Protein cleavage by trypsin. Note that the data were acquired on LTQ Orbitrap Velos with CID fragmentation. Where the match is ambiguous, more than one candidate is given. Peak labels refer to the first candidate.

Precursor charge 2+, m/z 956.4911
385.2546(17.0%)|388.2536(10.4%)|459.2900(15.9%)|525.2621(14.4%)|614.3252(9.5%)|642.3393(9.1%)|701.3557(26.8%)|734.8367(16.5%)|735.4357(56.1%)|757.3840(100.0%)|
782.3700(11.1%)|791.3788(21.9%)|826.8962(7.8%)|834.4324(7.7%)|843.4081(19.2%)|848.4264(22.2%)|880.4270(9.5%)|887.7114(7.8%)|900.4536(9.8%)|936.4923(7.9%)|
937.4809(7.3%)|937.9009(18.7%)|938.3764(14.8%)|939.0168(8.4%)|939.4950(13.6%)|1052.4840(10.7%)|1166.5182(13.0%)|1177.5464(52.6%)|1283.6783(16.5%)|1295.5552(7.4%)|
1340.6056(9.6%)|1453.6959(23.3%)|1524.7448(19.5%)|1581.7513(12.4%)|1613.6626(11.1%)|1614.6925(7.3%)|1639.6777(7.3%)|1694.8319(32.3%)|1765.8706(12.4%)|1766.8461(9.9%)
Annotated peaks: 388.2536 -> y4; 459.2900 -> y5; 642.3393 -> y12++; 735.4357 -> y7; 757.3840 -> y14++; 782.3700 -> b15-H2O++; 791.3788 -> b15++; 843.4081 -> y16++; 1177.5464 -> b11; 1283.6783 -> y12; 1340.6056 -> b12; 1453.6959 -> b13; 1581.7513 -> b15; 1694.8319 -> b16; 1765.8706 -> b17
Putative peptide: LLGDTEGYRGDYIAGIAK (prob. 0.99)
Modifications: none
Formula: C85H134N22O28
Theoretical neutral mass: 1910.9738 Da
Precursor neutral mass: 1910.968 Da
Order not fixed by the main ion series: G3-D4, T5-E6, G7-D11